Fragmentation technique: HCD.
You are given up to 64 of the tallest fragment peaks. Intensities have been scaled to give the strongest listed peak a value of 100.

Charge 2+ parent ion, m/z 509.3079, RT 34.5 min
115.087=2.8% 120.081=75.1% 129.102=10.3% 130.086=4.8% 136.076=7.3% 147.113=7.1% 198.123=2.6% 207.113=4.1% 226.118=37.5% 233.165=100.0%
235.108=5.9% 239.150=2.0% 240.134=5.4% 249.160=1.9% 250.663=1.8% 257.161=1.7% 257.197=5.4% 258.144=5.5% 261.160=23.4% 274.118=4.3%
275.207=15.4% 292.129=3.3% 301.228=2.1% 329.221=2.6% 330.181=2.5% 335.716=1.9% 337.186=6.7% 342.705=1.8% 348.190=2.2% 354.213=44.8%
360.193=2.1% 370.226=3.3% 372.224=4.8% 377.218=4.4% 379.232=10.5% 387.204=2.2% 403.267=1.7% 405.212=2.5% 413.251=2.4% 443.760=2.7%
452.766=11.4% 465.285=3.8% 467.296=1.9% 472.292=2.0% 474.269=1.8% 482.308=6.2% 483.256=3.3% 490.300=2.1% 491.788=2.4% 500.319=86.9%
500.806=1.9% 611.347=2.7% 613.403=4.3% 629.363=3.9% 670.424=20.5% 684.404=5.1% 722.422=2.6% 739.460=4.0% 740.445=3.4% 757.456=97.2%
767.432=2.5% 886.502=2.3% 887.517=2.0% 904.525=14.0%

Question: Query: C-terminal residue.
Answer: Lysine, written K.

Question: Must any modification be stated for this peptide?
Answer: No.

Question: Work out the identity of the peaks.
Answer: 120.081 -> imm. F, 129.102 -> y1-18, 130.086 -> y1-17, 147.113 -> y1, 198.123 -> internal-PQ-28, 207.113 -> internal-FS-28, 226.118 -> internal-PQ, 233.165 -> a2, 235.108 -> internal-FS, 240.134 -> internal-SGL-18, 250.663 -> y4^2+, 257.161 -> internal-QK, 257.197 -> y2-18, 258.144 -> internal-SGL, 261.160 -> b2, 274.118 -> internal-FSG-18, 275.207 -> y2, 292.129 -> internal-FSG, 330.181 -> b3-18, 335.716 -> y6^2+, 348.190 -> b3, 354.213 -> internal-PQK, 370.226 -> y7-18^2+, 377.218 -> a4, 379.232 -> y7^2+, 387.204 -> b4-18, 403.267 -> y3, 405.212 -> b4, 443.760 -> y8-18^2+, 452.766 -> y8^2+, 467.296 -> internal-LPQK, 482.308 -> y4-18, 500.319 -> y4, 613.403 -> y5, 670.424 -> y6, 757.456 -> y7, 904.525 -> y8

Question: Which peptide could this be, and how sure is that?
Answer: LFSGLPQKK, secure

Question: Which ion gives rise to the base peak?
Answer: You are looking at a2 at m/z 233.165, which corresponds to the first 2 residues (LF), charge 1+, minus CO.

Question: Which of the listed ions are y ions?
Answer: y1, y2, y3, y4, y5, y6, y7 and y8.

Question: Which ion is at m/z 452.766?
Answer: The signal at m/z 452.766 corresponds to y8^2+, namely the last 8 residues (FSGLPQKK), charge 2+.

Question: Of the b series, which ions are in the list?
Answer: b2, b3 and b4.